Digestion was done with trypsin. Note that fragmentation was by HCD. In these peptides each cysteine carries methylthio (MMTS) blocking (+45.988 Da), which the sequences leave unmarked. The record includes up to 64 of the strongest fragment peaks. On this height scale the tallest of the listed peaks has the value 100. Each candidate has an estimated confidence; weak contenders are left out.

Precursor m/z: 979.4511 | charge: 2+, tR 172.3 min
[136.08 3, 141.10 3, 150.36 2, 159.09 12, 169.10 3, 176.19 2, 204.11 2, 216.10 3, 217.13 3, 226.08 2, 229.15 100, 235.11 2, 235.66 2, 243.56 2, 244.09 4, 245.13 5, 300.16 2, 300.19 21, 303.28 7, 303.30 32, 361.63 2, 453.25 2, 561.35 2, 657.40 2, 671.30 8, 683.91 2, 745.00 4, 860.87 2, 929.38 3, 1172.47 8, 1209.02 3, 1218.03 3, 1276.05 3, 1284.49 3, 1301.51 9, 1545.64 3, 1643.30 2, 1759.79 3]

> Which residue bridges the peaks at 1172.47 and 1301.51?
Taking the difference yields 129.04, in agreement with glutamate (E), residue mass 129.04.

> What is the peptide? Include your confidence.
NEAENLEENEEPFIAPL - very high

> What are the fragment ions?
141.10 (int AP-CO); 169.10 (int AP); 216.10 (a2); 217.13 (int PF-CO); 226.08 (b2-H2O); 229.15 (y2); 244.09 (b2); 245.13 (int PF); 300.19 (y3); 657.40 (y6); 671.30 (b6); 929.38 (b8); 1172.47 (b10); 1284.49 (b11-NH3); 1301.51 (b11); 1545.64 (b13)

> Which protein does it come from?
Splicing factor, suppressor of white-apricot homolog (Sfswap, Q3USH5), residues 176 to 192.

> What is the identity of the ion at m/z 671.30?
m/z 671.30 represents b6, namely the first 6 residues (NEAENL), charge 1+.

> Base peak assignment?
What appears at m/z 229.15 is y2, namely the last 2 residues (PL), charge 1+.